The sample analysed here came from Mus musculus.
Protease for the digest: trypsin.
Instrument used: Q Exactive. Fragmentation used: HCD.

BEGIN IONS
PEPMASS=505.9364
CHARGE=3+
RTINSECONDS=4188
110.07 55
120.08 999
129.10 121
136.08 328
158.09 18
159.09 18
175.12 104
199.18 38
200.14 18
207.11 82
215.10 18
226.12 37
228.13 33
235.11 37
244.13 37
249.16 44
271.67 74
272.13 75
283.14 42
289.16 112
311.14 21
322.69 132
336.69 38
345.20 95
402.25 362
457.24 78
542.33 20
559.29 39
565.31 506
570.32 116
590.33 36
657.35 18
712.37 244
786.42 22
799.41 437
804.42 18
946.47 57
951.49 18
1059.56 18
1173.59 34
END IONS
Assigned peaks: y1 = 175.12, y2 = 289.16, y3 = 402.25, y4 = 565.31, y5 = 712.37, y6 = 799.41, y7 = 946.47, y8 = 1059.56, y9 = 1173.59, b2 = 215.10, b4 = 457.24, b5 = 570.32, b7 = 804.42, b8 = 951.49, y1-NH3 = 158.09, y2-NH3 = 272.13, b7-H2O = 786.42, a5 = 542.33, int NI-CO = 200.14, int FS-CO = 207.11, int NI = 228.13, int FS = 235.11, int DK = 244.13, int FY-CO = 283.14, int FY = 311.14, imm F = 120.08, imm Y = 136.08
Best candidate: VDKNIFSFYLNR, probability 0.99
Modifications: none
Formula: C71H106N18O19
Intensity explained: 84%
Bonds covered: 10 of 11
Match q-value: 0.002
Peptide ends: one end was not made by the enzyme